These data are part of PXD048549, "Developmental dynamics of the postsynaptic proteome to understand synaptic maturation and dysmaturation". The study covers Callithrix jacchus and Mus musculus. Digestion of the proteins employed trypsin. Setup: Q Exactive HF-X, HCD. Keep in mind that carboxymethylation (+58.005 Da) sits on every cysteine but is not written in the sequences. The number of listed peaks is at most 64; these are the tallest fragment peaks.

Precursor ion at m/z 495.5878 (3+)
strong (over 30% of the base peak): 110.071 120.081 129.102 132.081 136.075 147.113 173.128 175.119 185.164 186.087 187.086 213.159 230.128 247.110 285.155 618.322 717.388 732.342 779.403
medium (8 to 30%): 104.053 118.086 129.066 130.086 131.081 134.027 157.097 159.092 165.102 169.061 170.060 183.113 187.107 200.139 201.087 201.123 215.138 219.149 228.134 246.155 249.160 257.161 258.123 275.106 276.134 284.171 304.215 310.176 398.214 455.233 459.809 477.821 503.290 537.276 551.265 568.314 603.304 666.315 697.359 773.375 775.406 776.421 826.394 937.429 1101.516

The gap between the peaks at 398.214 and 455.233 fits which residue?
The interval measures 57.019 and matches glycine (G), residue mass 57.021.

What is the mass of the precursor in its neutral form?
In daltons, 1483.742, from (m/z − 1.00728) × 3.

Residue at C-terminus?
It is lysine (K).

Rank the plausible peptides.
{"VGQVFQEELGNHK": "high"}

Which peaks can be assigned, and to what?
- imm(F), 120.081
- a2, 129.102
- imm(H), 110.071
- b3, 285.155
- y1, 147.113
- b2, 157.097
- y1-NH3, 130.086
- y5, 568.314
- y7, 826.394
- y9, 1101.516
- y6, 697.359
- y4, 455.233
- y9++, 551.265
- y2, 284.171
- a3, 257.161
- y3, 398.214
- y8-NH3, 937.429

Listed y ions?
y1, y2, y3, y4, y5, y6, y7 and y9.

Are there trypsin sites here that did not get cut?
There are none.

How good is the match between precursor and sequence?
Theory gives m/z 495.5879; the error is then -0.2 ppm.

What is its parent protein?
2',3'-cyclic-nucleotide 3'-phosphodiesterase (CNP, A0A8I3X301, Callithrix jacchus), residues 287 to 299.